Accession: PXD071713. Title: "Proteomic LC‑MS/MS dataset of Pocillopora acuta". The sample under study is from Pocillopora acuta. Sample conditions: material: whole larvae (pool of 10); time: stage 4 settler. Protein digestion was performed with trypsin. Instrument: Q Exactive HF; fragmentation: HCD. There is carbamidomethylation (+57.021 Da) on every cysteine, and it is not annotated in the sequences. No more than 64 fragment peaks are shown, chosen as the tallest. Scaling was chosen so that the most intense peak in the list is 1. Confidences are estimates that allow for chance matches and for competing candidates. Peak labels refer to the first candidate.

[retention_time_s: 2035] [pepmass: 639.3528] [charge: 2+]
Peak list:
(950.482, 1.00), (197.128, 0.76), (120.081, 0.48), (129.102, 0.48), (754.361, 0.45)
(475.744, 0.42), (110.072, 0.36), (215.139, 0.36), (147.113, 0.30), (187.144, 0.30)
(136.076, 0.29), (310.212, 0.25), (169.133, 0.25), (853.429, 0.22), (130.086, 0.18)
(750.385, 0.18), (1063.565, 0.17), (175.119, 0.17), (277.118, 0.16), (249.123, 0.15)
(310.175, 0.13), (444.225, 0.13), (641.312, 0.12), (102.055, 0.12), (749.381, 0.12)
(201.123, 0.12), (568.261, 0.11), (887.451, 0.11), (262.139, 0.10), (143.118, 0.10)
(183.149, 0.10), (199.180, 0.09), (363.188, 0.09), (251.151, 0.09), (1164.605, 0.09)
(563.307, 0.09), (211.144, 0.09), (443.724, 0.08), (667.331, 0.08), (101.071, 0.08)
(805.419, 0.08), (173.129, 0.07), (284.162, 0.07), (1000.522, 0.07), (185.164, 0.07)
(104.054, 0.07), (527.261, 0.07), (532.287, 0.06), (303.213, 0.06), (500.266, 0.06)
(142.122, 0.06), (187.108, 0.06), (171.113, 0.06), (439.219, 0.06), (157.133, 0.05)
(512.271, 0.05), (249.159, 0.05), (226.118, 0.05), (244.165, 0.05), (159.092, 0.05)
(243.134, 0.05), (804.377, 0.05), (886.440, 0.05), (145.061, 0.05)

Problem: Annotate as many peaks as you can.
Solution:
mz,ion
147.113,y1
310.175,y2
439.219,y3
568.261,y4
667.331,y5
754.361,y6
853.429,y7
950.482,y8
475.744,y8^2
1063.565,y9
532.287,y9^2
1164.605,y10
215.139,b2
129.102,y1-18
130.086,y1-17
197.128,b2-18
310.212,b3-18
187.144,a2
183.149,int LP-28
187.108,int VS
211.144,int LP
284.162,int PVS
512.271,int PVSVE
641.312,int PVSVEE
102.055,immonium E
136.076,immonium Y

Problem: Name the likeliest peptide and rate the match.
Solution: ITLPVSVEEYK [confident, 99%]

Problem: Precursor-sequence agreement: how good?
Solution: Theoretical m/z = 639.3530, thus error = -0.3 ppm.

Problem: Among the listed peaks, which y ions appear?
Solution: y1, y2, y3, y4, y5, y6, y7, y8, y9 and y10.

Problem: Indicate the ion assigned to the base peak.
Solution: The peak at m/z 950.482 is y8: the last 8 residues (PVSVEEYK), charge 1+.